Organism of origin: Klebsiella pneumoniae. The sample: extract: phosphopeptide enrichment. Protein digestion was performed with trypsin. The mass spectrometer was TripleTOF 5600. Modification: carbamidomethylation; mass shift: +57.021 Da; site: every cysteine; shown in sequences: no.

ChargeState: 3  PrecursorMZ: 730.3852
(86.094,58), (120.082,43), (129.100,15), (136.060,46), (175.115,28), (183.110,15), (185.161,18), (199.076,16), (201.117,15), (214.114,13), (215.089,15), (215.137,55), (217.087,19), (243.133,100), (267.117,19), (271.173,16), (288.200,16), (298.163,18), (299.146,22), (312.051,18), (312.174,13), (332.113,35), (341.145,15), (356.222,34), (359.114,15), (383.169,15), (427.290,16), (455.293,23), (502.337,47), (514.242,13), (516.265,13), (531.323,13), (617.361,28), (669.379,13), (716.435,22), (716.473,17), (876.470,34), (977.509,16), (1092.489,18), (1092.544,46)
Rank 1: IEIVVTDDIVDTCVDTIIR, firm, 99%
Modified residues: only the fixed ones
Formula: C94H161N23O34S
Calculated monoisotopic mass: 2188.1297 Da
Matched intensity: 52%
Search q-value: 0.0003
From protein: Nitrogen regulatory protein P-II (glnB, A0A378ADS1)
Residues: 61-79
Taxon: Klebsiella pneumoniae
Neutral mass: 2188.134 Da
Peak labels: {"L/I immonium": 86.094, "a2": 215.137, "b2": 243.133, "y2-NH3": 271.173, "y2": 288.200, "int. TDD": 332.113, "b3": 356.222, "b4": 455.293, "y4": 502.337, "y5": 617.361, "y6": 716.435, "y7": 876.470, "y8": 977.509, "y9": 1092.544}